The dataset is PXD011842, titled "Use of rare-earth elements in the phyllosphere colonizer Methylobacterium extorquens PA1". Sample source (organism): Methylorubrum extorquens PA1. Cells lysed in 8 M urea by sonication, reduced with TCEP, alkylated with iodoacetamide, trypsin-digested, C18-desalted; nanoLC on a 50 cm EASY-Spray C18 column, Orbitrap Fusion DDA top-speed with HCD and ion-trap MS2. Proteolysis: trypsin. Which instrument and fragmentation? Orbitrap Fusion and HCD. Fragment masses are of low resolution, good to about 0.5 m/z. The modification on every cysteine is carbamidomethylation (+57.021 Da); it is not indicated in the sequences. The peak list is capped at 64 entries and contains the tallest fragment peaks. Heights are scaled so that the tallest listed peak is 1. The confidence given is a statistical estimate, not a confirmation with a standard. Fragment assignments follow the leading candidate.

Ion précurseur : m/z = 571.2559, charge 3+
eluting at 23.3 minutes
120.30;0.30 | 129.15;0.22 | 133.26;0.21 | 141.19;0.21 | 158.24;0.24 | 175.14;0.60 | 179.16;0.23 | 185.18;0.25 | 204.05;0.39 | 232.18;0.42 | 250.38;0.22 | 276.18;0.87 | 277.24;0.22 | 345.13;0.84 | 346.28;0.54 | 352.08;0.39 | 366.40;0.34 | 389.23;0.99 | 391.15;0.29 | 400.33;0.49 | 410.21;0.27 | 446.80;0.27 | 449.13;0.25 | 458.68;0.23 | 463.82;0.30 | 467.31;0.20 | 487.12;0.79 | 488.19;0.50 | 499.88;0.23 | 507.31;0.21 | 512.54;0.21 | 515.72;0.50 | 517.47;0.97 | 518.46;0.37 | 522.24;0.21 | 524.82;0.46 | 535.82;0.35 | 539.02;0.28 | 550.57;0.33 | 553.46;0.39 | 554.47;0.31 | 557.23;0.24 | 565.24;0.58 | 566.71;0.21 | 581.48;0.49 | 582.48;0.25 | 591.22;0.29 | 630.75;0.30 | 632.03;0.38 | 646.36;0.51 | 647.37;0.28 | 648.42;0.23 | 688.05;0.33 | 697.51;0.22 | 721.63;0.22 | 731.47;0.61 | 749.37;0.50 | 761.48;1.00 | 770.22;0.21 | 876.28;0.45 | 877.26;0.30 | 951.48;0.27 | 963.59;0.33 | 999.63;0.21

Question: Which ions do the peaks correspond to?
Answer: y1 +R at 175.14, y2 +T at 276.18, y3 +I at 389.23, y4 +Q at 517.47, y5 +E at 646.36, y6 +D at 761.48, y7 +D at 876.28, y8 +S at 963.59, b5 at 591.22, b7 +GT at 749.37, b9 +SD at 951.48, b9-H2O^2 at 467.31, a3 at 391.15, precursor-H2O^3 at 565.24, y4 M+1 at 518.46, y7 M+1 at 877.26

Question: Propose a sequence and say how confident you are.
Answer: FRDGDGTSDDEQITR, confident, 99%